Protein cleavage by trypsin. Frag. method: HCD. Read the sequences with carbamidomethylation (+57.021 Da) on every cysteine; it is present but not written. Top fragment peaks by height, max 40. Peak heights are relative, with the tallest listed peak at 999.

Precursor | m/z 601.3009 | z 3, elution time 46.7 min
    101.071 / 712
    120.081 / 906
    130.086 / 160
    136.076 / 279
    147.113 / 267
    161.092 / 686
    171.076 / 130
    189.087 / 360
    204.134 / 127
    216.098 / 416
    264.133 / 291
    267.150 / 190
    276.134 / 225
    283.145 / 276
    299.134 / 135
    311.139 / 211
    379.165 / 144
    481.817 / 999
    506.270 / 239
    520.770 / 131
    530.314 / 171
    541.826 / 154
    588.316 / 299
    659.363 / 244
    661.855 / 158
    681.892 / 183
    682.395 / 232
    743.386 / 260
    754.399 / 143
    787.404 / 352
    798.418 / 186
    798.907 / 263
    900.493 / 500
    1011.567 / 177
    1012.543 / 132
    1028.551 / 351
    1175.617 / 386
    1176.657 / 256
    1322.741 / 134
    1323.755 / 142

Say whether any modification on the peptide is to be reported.
None to report.

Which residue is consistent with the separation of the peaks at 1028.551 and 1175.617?
They sit 147.066 apart, and that matches phenylalanine (F) (residue mass 147.068).

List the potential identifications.
TSQYFFQLQEHFVK - 0.99

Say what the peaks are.
  101.071 immonium Q
  120.081 immonium F
  130.086 y1-NH3
  136.076 immonium Y
  147.113 y1
  161.092 a2
  171.076 b2-H2O
  189.087 b2
  216.098 internal-SQ
  276.134 internal-FQ
  283.145 internal-YF-CO
  299.134 b3-H2O
  311.139 internal-YF
  506.270 y8-NH3 2+
  530.314 y4
  588.316 y9 2+
  659.363 y5
  661.855 y10 2+
  743.386 y11 2+
  787.404 y6
  798.418 y12-H2O 2+
  798.907 y12-NH3 2+
  900.493 y7
  1028.551 y8
  1175.617 y9